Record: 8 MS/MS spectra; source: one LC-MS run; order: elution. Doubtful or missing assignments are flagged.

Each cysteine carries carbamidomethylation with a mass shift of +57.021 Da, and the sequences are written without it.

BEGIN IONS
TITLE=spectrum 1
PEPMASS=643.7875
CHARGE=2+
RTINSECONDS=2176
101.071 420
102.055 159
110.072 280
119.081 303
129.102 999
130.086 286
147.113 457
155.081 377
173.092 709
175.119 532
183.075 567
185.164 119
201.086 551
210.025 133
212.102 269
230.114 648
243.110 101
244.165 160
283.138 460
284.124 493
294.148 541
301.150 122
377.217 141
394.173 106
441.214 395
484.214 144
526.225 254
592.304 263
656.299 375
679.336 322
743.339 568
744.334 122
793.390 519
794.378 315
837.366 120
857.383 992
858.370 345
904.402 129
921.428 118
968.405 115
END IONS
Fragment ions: 101.071 = immonium Q; 102.055 = a(1); 129.102 = y(1)-H2O; 130.086 = y(1)-NH3; 147.113 = y(1); 173.092 = a(2); 183.075 = b(2)-H2O; 201.086 = b(2); 212.102 = int. TQ-H2O; 230.114 = int. TQ; 243.110 = int. QN; 283.138 = int. ATQ-H2O; 284.124 = b(3)-H2O; 294.148 = y(2); 301.150 = int. ATQ; 377.217 = y(3)-CH4SO; 441.214 = y(3); 484.214 = y(8)-H2O(2+); 526.225 = b(5)-H2O; 592.304 = y(5)-CH4SO; 656.299 = y(5); 679.336 = y(6)-CH4SO; 743.339 = y(6); 857.383 = y(7); 968.405 = y(8)-NH3
Top candidate: EATQNSSQFM[+15.9949]K
Reliability: 99%
Mods: oxidation on M10; Precursor mass error: -0.3 ppm

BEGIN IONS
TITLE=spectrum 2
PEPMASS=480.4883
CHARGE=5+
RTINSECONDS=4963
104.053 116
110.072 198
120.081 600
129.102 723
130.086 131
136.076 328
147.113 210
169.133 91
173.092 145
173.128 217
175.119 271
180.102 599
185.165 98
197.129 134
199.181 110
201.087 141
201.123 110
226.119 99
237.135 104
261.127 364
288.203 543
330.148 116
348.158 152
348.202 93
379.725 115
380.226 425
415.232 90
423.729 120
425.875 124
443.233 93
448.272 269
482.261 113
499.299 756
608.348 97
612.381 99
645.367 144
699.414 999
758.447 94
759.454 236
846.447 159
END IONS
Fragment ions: 110.072 = immonium H; 120.081 = immonium F; 136.076 = immonium Y; 175.119 = y(1); 288.203 = y(2); 348.202 = b(3)-NH3; 379.725 = y(6)(2+); 645.367 = y(5); 758.447 = y(6)
Top candidate: KVHVIFNYKGKNVLINKDIR
Reliability: 60%

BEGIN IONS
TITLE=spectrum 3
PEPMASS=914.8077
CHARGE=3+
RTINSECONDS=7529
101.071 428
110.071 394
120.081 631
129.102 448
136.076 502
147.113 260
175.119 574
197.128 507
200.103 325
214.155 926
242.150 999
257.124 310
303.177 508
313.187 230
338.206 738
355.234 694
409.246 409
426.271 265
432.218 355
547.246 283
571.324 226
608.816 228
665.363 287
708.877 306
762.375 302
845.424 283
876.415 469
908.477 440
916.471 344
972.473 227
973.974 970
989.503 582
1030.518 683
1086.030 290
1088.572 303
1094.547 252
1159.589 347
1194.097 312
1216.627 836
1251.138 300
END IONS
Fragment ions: 101.071 = a(1); 175.119 = y(1); 200.103 = int. AQ; 214.155 = a(2); 242.150 = b(2); 257.124 = int. QQ; 303.177 = y(2); 313.187 = int. LAQ; 338.206 = b(3)-NH3; 355.234 = b(3); 409.246 = b(4)-NH3; 426.271 = b(4); 432.218 = y(3); 547.246 = y(4); 608.816 = y(11)(2+); 665.363 = y(12)(2+); 708.877 = y(13)(2+); 762.375 = y(6); 845.424 = y(16)(2+); 876.415 = y(7); 908.477 = prec-H2O(3+); 972.473 = y(8)-NH3; 973.974 = y(19)(2+); 989.503 = y(8); 1030.518 = y(20)(2+); 1086.030 = y(21)-NH3(2+); 1088.572 = y(9); 1094.547 = y(21)(2+); 1194.097 = y(23)(2+); 1216.627 = y(11)
Top candidate: QLLAQQLGAESADSIGAVLNSKDEQR isolated at M+1
Reliability: 90%
Mods: none

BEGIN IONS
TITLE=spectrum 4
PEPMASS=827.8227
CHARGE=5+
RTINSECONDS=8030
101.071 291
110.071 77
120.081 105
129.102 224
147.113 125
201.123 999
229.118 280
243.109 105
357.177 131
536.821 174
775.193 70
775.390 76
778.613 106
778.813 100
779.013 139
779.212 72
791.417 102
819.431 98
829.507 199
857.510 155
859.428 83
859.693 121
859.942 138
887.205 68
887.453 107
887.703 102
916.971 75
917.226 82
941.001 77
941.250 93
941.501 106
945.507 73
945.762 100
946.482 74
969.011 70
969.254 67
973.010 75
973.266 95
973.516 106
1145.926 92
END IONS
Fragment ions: 101.071 = immonium Q; 110.071 = immonium H; 120.081 = immonium F; 129.102 = y(1)-H2O; 147.113 = y(1); 201.123 = a(2); 229.118 = b(2); 357.177 = b(3); 536.821 = y(11)(2+); 819.431 = y(24)(3+); 857.510 = y(9)
Top candidate: DIQNTQCLLNVEHLSAGCPHVTLQFADSKGDVGLGLVK isolated at M+1
Reliability: 55%

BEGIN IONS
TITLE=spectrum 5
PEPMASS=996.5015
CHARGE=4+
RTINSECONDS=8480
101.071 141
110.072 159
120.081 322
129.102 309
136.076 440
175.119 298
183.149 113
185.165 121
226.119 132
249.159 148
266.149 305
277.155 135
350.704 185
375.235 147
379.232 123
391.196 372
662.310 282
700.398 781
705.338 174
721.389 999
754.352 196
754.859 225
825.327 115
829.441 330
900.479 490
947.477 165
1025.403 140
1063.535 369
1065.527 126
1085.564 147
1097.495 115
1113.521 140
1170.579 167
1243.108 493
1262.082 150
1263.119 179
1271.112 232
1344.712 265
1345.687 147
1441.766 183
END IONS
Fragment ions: 101.071 = immonium Q; 110.072 = immonium H; 136.076 = immonium Y; 175.119 = y(1); 226.119 = int. PQ; 249.159 = int. LY-CO; 266.149 = int. PPA; 277.155 = int. LY; 350.704 = y(6)(2+); 375.235 = y(3); 379.232 = int. PPAL; 662.310 = b(13)(2+); 700.398 = y(6); 721.389 = y(13)(2+); 754.352 = b(15)(2+); 754.859 = b(15)(2+)+i; 825.327 = b(8); 829.441 = y(7); 900.479 = y(8); 1025.403 = b(10); 1063.535 = y(9); 1113.521 = b(22)(2+); 1262.082 = b(25)-H2O(2+); 1271.112 = b(25)(2+); 1344.712 = y(12); 1441.766 = y(13)
Top candidate: ADSHEGEVAEGKLPSPPGPQELLDSPPALYAEPLDSLR isolated at M+1
Reliability: 90%
Mods: none

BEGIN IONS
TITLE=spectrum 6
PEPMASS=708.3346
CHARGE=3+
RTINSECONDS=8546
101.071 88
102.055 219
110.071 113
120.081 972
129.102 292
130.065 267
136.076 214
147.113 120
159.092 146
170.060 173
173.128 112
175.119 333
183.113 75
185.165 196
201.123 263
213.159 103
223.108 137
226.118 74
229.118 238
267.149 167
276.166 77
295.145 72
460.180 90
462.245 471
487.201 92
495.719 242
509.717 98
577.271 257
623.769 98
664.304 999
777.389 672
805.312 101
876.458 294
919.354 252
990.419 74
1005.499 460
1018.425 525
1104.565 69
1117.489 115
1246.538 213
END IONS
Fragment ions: 102.055 = immonium E; 110.071 = immonium H; 120.081 = immonium F; 159.092 = immonium W; 173.128 = int. LS-CO; 175.119 = y(1); 183.113 = int. LS-H2O; 185.165 = int. VL-CO; 201.123 = int. LS; 213.159 = int. VL; 229.118 = int. VE; 267.149 = a(2); 276.166 = y(2); 295.145 = b(2); 460.180 = b(7)(2+); 462.245 = y(3); 509.717 = b(8)(2+); 577.271 = y(4); 623.769 = b(10)(2+); 664.304 = y(5); 777.389 = y(6); 805.312 = b(6); 876.458 = y(7); 919.354 = b(7); 1005.499 = y(8); 1018.425 = b(8); 1104.565 = y(9); 1117.489 = b(9); 1246.538 = b(10)
Top candidate: FFEDHENVVEVLSDWTR isolated at M+1
Reliability: 90%
Mods: none

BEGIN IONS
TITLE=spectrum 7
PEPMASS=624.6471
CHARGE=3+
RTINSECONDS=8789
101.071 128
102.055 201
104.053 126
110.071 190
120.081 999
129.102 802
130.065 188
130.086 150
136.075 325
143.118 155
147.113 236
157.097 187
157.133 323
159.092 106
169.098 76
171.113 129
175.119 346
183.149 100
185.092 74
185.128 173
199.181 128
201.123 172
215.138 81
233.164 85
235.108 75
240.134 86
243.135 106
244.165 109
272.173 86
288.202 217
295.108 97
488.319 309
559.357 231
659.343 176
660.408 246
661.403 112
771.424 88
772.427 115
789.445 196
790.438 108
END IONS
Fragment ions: 102.055 = immonium E; 104.053 = immonium M; 120.081 = immonium F; 129.102 = a(2); 157.097 = b(2); 175.119 = y(1); 201.123 = int. SI; 215.138 = int. LE-CO; 243.135 = int. LE; 288.202 = y(2); 295.108 = int. FM[+15.9949]; 488.319 = y(4); 559.357 = y(5); 660.408 = y(6); 789.445 = y(7)
Top candidate: GVSTFM[+15.9949]AEMLETASILR
Reliability: 45%
Alternative assignments: GVSTFMAEM[+15.9949]LETASILR (40%)
Same sequence; the site is what is uncertain.

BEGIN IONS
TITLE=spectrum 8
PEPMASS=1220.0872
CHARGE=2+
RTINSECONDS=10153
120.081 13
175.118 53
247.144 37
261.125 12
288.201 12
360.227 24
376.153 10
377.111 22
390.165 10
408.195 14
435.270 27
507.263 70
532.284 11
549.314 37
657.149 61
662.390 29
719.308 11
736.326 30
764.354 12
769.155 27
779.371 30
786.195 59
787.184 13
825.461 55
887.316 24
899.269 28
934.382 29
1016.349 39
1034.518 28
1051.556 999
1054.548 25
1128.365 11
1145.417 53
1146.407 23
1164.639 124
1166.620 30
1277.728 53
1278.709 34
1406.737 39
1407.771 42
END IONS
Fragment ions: 120.081 = immonium F; 175.118 = y(1); 288.201 = y(2); 390.165 = int. PEY; 435.270 = y(3); 532.284 = y(4)-NH3; 549.314 = y(4); 825.461 = y(6); 1051.556 = y(8); 1145.417 = b(9)-NH3; 1164.639 = y(9); 1277.728 = y(10)
Top candidate: [+42.0106]-DLIMDNCEELIPEYLNFIR
Reliability: 99%
Mods: acetylation on the N-terminus; Precursor mass error: +4.1 ppm

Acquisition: Species sampled: Homo sapiens. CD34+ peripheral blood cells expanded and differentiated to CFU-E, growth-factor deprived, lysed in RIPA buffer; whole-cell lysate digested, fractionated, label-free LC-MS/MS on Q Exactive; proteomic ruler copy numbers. The peptides come from proteins digested with trypsin. The technique used to fragment the peptides was HCD.